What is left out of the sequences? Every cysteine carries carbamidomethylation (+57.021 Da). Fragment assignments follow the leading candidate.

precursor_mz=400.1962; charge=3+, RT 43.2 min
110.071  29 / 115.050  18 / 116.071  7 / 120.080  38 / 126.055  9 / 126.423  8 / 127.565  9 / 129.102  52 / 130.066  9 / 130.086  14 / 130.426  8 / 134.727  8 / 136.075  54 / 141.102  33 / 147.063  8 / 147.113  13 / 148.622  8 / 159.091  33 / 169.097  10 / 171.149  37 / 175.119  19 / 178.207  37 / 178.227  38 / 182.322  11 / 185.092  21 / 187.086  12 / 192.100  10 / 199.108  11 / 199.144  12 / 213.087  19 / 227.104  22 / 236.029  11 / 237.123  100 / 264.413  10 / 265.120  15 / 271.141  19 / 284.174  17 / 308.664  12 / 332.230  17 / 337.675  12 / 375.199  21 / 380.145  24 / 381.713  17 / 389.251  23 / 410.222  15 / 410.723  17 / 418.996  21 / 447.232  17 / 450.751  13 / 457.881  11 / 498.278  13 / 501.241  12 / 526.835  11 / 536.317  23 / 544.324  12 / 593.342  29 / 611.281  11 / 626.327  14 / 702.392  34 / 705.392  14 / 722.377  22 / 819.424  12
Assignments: 120.080 -> immonium F, 129.102 -> y1-H2O, 130.086 -> y1-NH3, 136.075 -> immonium Y, 147.113 -> y1, 237.123 -> a2, 265.120 -> b2, 380.145 -> b3, 389.251 -> y2, 410.222 -> y6²⁺, 447.232 -> int(GFK[+114.0429]), 536.317 -> y3, 593.342 -> y4, 722.377 -> y5, 819.424 -> y6
Plausible peptides: {"TYDPEGFK[+114.0429]K": "near certain"}
Modifications: a diglycine remnant of ubiquitin on K8 | Formula: C54H79N13O18 | Theoretical neutral mass: 1197.5666 Da | Mass error: +0.1 ppm | Matched intensity: 37% | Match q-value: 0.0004 | Observed mass: 1197.567 Da | Order taken from the database: T1-Y2

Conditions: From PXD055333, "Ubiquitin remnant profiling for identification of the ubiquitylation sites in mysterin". Source organism: Homo sapiens. Sample details: strain: HEK293T; material: cells; extract: K-ε-GG ubiquitin remnant peptide enrichment. Protease: trypsin. MS instrument: Orbitrap Fusion Lumos | fragmentation: HCD.